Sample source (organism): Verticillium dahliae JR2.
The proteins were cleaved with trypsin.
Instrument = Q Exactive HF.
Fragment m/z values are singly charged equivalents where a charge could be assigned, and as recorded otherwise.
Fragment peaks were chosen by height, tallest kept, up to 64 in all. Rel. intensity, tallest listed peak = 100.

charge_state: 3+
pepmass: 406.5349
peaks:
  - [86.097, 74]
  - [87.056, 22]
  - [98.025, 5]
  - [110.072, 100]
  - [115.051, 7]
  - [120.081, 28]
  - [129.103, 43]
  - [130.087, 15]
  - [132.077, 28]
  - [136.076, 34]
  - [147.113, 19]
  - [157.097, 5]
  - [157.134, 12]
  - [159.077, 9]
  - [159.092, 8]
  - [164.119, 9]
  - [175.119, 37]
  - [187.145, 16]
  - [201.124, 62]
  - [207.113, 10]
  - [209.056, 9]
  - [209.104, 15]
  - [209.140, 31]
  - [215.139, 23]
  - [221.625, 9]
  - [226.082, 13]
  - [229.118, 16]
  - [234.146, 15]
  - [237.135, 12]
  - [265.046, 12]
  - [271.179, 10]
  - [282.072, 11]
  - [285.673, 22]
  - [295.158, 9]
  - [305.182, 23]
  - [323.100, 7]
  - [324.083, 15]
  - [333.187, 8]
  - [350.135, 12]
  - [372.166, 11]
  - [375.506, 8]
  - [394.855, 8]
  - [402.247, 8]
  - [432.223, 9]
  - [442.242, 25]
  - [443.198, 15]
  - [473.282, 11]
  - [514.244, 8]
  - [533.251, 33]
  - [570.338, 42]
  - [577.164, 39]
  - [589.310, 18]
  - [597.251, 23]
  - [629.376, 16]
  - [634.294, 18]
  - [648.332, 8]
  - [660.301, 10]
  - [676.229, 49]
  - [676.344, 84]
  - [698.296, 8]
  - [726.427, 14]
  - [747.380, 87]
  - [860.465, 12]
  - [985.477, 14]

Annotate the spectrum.
y1 at 147.113 | y2 at 234.146 | y3 at 305.182 | y4 at 442.242 | y4^2 at 221.625 | y5 at 589.310 | y5^2 at 295.158 | y6 at 676.344 | y7 at 747.380 | y8 at 860.465 | y1-H2O at 129.103 | y1-NH3 at 130.087 | b2-NH3 at 226.082 | a1 at 87.056 | internal SFH at 372.166 | imm(L/I) at 86.097 | imm(H) at 110.072 | imm(F) at 120.081

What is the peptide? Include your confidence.
NQDLASFHASK 0.99